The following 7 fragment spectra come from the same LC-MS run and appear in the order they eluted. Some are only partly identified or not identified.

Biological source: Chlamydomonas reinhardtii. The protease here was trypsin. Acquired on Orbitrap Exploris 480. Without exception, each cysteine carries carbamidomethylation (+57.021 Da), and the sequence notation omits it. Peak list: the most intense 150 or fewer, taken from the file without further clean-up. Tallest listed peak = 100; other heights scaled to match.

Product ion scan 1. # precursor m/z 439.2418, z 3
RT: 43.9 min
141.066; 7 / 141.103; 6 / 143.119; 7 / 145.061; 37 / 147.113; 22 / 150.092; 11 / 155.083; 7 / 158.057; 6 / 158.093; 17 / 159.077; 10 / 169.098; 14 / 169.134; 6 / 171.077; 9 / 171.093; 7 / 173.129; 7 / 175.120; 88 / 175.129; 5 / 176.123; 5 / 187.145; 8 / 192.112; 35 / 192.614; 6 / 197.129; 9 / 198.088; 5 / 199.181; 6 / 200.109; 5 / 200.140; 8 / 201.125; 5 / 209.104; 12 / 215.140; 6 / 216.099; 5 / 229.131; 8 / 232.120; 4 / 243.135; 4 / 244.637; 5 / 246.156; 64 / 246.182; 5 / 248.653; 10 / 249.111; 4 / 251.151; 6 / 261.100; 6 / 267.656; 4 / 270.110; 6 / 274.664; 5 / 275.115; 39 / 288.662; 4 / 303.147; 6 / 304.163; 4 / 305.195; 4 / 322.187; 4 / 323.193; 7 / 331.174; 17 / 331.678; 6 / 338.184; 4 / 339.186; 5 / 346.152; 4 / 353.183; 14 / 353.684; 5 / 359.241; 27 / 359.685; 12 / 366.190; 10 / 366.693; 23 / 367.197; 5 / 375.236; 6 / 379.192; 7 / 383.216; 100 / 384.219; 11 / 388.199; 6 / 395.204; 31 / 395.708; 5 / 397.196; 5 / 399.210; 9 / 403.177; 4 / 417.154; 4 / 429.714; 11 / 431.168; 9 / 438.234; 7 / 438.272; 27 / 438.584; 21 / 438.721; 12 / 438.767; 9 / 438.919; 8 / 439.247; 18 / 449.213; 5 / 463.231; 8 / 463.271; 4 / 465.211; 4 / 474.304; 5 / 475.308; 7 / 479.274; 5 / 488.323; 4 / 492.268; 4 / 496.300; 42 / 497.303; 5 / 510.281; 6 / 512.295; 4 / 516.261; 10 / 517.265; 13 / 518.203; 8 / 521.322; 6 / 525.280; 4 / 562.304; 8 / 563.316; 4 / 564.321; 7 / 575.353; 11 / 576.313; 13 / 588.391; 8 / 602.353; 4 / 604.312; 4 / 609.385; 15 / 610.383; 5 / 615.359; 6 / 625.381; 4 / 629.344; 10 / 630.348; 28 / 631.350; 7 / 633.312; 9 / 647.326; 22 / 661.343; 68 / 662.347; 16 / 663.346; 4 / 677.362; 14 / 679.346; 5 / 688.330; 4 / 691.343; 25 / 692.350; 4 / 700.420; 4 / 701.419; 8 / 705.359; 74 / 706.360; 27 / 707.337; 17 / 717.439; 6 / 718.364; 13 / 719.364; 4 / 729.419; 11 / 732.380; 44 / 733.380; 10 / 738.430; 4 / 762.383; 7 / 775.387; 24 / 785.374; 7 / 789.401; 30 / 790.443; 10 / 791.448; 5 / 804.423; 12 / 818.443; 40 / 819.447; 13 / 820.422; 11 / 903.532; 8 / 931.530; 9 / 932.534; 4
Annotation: nothing assigned
Interpretation: no reliable match
Precursor neutral mass: 1314.704 Da

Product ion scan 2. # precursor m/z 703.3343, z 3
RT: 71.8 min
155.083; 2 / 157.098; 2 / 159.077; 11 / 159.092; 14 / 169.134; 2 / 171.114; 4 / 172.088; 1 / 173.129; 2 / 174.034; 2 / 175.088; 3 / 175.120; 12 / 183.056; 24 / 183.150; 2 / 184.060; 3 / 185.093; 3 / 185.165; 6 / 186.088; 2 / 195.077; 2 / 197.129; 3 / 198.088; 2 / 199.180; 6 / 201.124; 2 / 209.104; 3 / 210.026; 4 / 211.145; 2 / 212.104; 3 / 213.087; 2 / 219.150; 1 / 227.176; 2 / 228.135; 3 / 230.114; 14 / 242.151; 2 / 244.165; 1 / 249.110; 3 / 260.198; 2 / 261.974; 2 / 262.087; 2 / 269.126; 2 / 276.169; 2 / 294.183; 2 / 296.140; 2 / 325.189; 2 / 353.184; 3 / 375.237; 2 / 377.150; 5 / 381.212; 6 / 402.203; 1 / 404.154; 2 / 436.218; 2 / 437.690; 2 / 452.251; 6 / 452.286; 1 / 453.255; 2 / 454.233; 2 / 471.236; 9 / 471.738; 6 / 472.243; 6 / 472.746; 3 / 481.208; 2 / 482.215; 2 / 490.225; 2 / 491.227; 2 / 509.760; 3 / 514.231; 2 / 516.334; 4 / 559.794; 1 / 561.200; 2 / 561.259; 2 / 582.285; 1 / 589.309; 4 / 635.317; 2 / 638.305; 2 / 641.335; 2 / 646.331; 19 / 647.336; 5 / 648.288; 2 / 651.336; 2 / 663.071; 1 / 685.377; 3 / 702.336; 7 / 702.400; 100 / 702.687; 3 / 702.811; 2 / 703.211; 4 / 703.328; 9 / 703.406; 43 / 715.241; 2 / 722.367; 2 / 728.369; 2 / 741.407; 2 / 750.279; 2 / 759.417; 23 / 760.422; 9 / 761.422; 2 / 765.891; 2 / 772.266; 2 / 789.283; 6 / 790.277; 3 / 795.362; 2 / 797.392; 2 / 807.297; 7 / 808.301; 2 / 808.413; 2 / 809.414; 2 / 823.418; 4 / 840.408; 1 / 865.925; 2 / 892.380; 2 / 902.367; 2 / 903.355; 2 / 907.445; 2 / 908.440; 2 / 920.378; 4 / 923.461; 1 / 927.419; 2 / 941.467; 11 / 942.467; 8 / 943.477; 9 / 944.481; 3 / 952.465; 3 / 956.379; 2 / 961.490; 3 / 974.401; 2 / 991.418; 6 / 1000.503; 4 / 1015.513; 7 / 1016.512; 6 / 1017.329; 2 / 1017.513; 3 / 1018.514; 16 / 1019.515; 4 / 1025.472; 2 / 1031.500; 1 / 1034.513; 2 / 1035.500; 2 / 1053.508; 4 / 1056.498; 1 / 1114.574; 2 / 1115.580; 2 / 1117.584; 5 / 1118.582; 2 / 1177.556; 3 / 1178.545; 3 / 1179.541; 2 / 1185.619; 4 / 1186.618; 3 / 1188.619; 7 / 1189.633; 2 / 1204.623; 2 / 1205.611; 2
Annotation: 294.183 y2, 381.212 y3, 452.251 y4, 589.309 y5, 646.331 y6, 759.417 y7, 961.490 y8, 1018.514 y9, 509.760 y9++, 1117.584 y10, 1188.619 y11, 765.891 y15++, 159.077 b2, 230.114 b3, 377.150 b4, 750.279 b8, 807.297 b9, 920.378 b10, 991.418 b11, 276.169 y2-H2O, 741.407 y7-H2O, 943.477 y8-H2O, 1000.503 y9-H2O, 728.369 y14-H2O++, 212.104 b3-H2O, 514.231 b6-CH4SO, 561.200 b6-NH3, 789.283 b9-H2O, 902.367 b10-H2O, 903.355 b10-NH3, 927.419 b11-CH4SO, 892.380 a10, 157.098 VG internal, 171.114 GI internal, 209.104 HA internal, 228.135 AVG internal, 242.151 GIA internal, 262.087 M[+15.9949]N internal, 159.092 imm(W), 453.255 y4 M+1, 647.336 y6 M+1, 760.422 y7 M+1, 761.422 y7 M+2, 808.301 b9 M+1, 944.481 y8-H2O M+1, 1019.515 y9 M+1, 1118.582 y10 M+1
Interpretation: TGAM[+15.9949]NSGDGIAVGW[+15.9949]LGHASFK [strong]
Precursor neutral mass: 2106.981 Da

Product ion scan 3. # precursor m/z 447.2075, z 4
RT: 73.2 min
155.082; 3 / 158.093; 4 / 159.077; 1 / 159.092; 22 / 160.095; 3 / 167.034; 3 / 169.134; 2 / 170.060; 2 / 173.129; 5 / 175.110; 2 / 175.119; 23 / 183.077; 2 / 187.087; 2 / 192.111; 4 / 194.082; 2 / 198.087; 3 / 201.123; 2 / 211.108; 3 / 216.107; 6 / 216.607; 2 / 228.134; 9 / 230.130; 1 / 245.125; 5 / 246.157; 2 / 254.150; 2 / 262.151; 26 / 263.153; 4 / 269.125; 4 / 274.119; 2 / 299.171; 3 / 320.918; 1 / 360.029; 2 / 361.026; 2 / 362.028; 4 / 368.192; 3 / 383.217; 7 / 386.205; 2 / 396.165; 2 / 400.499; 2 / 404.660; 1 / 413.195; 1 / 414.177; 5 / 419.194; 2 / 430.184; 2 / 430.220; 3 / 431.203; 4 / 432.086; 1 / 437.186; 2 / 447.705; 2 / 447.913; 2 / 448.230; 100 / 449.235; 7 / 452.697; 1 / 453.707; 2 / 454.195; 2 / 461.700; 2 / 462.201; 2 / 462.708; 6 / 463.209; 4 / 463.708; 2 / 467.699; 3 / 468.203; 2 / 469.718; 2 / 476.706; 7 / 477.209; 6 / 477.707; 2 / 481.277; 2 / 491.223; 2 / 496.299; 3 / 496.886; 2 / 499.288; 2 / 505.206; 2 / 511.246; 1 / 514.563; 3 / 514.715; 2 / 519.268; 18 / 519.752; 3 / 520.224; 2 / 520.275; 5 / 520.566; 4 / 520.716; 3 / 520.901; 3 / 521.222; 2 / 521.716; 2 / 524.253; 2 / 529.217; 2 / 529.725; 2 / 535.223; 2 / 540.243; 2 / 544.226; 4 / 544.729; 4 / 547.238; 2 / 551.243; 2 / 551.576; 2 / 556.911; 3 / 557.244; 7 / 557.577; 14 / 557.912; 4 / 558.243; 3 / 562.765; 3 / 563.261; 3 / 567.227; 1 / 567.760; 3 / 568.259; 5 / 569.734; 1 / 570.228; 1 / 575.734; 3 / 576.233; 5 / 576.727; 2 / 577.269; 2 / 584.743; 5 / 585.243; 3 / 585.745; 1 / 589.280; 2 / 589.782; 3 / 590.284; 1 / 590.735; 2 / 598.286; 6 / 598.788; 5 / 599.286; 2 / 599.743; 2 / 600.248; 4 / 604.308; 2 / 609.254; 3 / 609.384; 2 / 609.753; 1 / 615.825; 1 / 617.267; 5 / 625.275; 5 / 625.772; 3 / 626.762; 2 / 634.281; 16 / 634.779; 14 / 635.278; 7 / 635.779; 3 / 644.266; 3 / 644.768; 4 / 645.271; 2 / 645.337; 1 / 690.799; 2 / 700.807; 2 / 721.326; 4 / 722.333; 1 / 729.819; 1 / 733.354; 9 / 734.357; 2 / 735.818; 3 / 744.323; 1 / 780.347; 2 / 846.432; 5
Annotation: 175.119 y1, 262.151 y2, 519.268 y4, 721.326 y6, 644.266 y12++, 700.807 y13++, 744.323 y14++, 228.134 b2, 299.171 b3, 386.205 b4, 499.288 b5, 158.093 y1-NH3, 245.125 y2-NH3, 430.220 y3-H2O, 431.203 y3-NH3, 216.107 y3-NH3++, 617.267 y5-NH3, 599.743 y11-H2O++, 735.818 y14-NH3++, 211.108 b2-NH3, 368.192 b4-H2O, 481.277 b5-H2O, 159.092 imm(W), 160.095 imm(W) M+1, 216.607 y3-NH3++ M+1, 263.153 y2 M+1, 520.275 y4 M+1, 644.768 y12++ M+1, 645.271 y12++ M+2, 722.333 y6 M+1
Interpretation: VQASLAEGASLSDAWSR with a calcium ion in place of two protons (+37.947 Da) (unlocalised) [strong]
Precursor neutral mass: 1784.801 Da

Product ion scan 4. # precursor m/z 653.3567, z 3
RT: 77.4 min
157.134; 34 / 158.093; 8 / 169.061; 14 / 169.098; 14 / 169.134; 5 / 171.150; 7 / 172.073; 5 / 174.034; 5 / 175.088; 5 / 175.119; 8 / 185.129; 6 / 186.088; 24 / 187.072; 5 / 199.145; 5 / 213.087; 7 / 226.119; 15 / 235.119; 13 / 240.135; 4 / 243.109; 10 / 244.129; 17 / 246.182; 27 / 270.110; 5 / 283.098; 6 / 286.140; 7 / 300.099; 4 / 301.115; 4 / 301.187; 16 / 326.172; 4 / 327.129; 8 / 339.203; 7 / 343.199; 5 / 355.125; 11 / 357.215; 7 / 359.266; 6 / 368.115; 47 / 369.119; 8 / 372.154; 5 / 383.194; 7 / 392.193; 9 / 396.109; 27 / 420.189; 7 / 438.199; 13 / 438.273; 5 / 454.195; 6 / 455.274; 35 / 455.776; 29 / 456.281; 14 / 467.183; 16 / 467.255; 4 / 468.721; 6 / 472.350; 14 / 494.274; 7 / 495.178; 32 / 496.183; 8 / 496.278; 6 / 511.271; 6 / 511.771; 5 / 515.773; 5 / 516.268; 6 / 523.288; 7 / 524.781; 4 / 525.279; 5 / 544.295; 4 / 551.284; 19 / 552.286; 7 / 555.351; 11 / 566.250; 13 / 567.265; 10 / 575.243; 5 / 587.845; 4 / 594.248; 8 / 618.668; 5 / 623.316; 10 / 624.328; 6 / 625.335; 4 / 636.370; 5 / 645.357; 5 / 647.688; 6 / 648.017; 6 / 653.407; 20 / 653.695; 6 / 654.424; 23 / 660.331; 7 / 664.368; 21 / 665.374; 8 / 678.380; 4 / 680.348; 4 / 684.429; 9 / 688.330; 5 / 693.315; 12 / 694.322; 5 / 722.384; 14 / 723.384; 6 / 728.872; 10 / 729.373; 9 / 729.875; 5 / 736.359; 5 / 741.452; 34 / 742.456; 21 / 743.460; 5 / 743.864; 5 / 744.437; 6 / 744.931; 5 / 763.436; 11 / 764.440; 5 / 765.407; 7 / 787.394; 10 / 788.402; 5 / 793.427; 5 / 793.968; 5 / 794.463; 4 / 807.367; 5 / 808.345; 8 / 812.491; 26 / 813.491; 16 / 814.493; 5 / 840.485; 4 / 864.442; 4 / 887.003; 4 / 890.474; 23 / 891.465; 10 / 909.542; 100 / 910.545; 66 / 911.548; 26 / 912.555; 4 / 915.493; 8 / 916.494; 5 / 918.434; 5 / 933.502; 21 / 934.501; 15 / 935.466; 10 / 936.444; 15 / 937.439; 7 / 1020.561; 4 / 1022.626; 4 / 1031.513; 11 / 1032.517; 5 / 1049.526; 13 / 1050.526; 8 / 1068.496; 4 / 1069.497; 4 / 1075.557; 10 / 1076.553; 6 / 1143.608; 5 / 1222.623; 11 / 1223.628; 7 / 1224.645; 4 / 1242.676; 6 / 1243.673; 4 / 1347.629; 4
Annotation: nothing assigned
Interpretation: unidentified
Precursor neutral mass: 1957.048 Da

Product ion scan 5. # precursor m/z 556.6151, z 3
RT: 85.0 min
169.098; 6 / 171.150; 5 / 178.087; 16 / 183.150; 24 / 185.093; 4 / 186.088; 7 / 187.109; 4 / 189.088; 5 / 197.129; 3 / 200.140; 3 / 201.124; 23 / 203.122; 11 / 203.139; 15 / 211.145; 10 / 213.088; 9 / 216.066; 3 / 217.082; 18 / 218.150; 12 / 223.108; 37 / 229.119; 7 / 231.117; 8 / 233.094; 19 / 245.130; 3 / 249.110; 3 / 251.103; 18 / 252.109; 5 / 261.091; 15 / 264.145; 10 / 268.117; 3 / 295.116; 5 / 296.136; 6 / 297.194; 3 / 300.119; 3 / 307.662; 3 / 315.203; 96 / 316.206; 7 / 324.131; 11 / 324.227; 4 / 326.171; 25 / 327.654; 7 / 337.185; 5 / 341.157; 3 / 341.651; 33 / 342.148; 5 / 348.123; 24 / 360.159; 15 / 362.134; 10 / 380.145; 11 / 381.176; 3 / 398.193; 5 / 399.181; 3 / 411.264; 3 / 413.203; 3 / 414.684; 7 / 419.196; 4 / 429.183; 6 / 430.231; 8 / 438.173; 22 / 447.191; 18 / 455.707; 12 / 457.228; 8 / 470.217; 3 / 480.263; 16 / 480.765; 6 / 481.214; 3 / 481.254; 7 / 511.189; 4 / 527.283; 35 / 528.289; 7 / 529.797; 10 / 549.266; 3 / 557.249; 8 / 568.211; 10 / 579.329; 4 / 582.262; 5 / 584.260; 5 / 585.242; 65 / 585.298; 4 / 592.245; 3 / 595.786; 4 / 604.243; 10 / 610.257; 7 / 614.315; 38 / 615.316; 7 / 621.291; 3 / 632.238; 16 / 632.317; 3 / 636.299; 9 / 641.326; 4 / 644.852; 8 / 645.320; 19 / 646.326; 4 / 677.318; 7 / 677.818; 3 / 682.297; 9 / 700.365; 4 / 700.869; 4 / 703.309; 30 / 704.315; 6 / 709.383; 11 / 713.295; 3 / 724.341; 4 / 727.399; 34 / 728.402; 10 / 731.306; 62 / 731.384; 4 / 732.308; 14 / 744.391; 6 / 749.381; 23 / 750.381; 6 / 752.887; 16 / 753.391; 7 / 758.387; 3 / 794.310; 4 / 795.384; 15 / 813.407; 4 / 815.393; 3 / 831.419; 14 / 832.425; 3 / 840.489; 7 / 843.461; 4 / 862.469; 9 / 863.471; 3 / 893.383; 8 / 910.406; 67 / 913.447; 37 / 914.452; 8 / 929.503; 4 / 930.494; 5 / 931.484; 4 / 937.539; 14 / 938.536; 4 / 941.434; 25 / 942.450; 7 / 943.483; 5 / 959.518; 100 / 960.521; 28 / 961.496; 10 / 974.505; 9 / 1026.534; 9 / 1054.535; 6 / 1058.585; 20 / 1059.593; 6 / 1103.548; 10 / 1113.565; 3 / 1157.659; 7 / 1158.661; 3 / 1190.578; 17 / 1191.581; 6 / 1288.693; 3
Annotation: nothing assigned
Interpretation: not identified
Precursor neutral mass: 1666.823 Da

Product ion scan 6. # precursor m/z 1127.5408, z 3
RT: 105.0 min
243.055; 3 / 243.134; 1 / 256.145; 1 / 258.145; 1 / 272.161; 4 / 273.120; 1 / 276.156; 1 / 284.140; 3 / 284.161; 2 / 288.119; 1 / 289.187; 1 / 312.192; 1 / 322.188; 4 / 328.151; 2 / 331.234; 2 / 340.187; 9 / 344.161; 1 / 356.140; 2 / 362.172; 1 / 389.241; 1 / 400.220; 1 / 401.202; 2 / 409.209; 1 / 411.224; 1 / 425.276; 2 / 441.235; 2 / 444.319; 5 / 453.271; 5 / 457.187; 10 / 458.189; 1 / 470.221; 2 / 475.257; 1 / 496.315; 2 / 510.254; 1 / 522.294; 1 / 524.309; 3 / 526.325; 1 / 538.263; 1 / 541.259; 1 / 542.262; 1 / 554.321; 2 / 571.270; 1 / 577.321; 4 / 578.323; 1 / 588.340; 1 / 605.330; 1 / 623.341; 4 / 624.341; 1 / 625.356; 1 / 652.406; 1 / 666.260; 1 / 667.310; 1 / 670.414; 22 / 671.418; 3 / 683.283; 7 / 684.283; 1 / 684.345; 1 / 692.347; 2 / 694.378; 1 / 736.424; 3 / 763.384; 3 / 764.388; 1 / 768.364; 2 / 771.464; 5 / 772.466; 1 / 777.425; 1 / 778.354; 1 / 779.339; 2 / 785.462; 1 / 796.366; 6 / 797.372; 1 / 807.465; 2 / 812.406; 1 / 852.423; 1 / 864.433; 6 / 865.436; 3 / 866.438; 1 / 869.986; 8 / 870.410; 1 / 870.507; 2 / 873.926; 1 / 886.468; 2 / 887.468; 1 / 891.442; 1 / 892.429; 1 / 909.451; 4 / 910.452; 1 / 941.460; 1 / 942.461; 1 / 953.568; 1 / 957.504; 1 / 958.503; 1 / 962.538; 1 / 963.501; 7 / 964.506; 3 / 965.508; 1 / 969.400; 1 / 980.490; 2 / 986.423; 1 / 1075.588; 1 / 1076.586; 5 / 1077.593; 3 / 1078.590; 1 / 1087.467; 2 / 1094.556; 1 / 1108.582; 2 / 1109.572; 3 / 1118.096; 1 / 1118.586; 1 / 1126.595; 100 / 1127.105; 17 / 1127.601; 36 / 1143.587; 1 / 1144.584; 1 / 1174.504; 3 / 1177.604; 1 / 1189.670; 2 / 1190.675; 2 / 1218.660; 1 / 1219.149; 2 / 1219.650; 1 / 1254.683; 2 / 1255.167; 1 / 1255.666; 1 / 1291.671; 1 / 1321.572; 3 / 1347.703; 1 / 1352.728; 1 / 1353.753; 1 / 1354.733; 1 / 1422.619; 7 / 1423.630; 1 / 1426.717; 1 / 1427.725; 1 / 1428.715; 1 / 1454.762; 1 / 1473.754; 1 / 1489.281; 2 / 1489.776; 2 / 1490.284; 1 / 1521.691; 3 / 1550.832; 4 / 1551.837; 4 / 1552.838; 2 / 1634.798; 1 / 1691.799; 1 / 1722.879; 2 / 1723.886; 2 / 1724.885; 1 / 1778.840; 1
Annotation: 322.188 y2, 538.263 y4, 667.310 y5, 986.423 y7, 1087.467 y8, 1174.504 y9, 1321.572 y10, 1422.619 y11, 1521.691 y12, 1691.799 y14, 1778.840 y15, 1473.754 b15, 873.926 b18++, 969.400 y7-NH3, 1423.630 y11 M+1
Interpretation: GPAPLSLALAHCDVAESGLVTFSTW[+31.9898]TETDFR [weak]
Precursor neutral mass: 3379.601 Da

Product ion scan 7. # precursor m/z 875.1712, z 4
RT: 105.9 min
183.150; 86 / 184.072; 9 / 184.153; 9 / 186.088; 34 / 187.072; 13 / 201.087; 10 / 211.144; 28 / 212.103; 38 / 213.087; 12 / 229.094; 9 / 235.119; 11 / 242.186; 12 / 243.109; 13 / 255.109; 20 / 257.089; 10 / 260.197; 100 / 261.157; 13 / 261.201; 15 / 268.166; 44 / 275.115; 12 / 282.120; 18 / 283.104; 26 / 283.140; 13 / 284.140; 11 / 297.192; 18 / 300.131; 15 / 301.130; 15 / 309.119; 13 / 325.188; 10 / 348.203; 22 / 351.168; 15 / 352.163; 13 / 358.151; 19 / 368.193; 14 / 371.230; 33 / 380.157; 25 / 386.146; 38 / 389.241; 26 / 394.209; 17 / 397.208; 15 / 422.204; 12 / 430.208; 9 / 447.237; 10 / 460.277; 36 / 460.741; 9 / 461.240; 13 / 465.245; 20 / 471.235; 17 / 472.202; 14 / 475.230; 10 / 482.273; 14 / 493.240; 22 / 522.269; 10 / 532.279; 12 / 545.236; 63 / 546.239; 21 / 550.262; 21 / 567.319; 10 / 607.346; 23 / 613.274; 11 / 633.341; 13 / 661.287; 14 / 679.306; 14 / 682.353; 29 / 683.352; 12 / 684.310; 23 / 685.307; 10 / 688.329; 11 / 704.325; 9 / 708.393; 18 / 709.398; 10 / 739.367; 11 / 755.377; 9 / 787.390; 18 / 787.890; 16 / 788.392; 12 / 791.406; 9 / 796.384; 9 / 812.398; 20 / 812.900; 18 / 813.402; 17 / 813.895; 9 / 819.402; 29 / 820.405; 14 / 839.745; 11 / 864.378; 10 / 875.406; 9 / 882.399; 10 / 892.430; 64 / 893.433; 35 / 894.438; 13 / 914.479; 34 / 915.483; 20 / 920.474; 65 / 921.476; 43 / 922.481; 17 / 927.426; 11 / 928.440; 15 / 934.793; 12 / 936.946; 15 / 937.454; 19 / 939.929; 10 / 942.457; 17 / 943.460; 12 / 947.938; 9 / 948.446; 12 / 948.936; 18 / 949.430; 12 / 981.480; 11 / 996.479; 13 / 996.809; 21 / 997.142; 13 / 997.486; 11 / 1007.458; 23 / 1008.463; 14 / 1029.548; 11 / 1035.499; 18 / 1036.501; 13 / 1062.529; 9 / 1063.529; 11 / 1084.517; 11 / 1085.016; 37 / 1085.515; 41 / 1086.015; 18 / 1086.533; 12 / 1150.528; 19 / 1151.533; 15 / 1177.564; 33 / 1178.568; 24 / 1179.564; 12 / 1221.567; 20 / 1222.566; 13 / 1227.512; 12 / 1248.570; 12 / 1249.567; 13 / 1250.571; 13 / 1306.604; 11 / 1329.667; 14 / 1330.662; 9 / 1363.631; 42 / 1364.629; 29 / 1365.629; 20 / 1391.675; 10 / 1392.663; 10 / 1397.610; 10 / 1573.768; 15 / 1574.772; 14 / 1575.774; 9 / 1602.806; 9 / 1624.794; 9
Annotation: 260.197 y2, 389.241 y3, 460.277 y4, 607.346 y5, 708.393 y6, 920.474 y8, 460.741 y8++, 1035.499 y9, 1150.528 y10, 1221.567 y11, 1391.675 y13, 186.088 b2, 243.109 b3, 300.131 b4, 948.936 b20++, 242.186 y2-H2O, 371.230 y3-H2O, 282.120 b4-H2O, 283.104 b4-NH3, 380.157 b5-NH3, 493.240 b6-NH3, 550.262 b7-NH3, 679.306 b8-NH3, 939.929 b20-H2O++, 212.103 GGP internal, 229.094 NGG internal, 268.166 GPL internal, 283.140 PGGA internal, 325.188 GGPL internal, 348.203 PLH internal, 397.208 PLGE internal, 430.208 PGGAF internal, 461.240 FAEL internal, 567.319 PLGEGL internal, 661.287 PDTFAE internal, 261.201 y2 M+1, 709.398 y6 M+1, 921.476 y8 M+1, 922.481 y8 M+2, 949.430 b20++ M+1, 1036.501 y9 M+1, 1151.533 y10 M+1, 1222.566 y11 M+1
Interpretation: ANGGPLGEGLDPLHPGGAFDPLGLADDPDTFAELK + an aluminium ion in place of three protons (+23.958 Da) (site open) [weak]
Precursor neutral mass: 3496.656 Da